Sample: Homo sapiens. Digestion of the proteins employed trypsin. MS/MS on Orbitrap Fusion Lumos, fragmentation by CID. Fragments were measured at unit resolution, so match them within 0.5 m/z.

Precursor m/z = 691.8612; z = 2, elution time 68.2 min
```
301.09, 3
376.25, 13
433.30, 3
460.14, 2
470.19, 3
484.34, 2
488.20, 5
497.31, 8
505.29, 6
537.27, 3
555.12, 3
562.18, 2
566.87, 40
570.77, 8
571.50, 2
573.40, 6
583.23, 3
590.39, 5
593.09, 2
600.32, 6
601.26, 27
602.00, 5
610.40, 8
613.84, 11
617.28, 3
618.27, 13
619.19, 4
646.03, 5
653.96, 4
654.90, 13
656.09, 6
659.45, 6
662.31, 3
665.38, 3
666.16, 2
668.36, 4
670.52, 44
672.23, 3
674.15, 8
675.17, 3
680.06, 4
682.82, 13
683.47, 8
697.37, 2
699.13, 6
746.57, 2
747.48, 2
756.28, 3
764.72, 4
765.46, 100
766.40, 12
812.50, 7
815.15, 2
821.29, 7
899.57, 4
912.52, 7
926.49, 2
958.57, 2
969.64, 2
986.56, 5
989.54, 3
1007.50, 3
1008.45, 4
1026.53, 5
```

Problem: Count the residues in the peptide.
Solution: Residue count: 10.

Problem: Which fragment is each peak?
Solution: 376.25 = y1, 505.29 = y2, 570.77 = y8++, 600.32 = b6-H2O, 601.26 = b6-NH3, 618.27 = b6, 619.19 = b6 iso1, 668.36 = y3, 682.82 = precursor-H2O++, 697.37 = b7-H2O, 747.48 = y4-H2O, 765.46 = y4, 766.40 = y4 iso1, 912.52 = y5, 1007.50 = b9, 1008.45 = y7-H2O, 1026.53 = y7

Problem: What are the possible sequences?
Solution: LENGGFPYEK[+229.1629] - 99%

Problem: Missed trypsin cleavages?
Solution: No missed sites.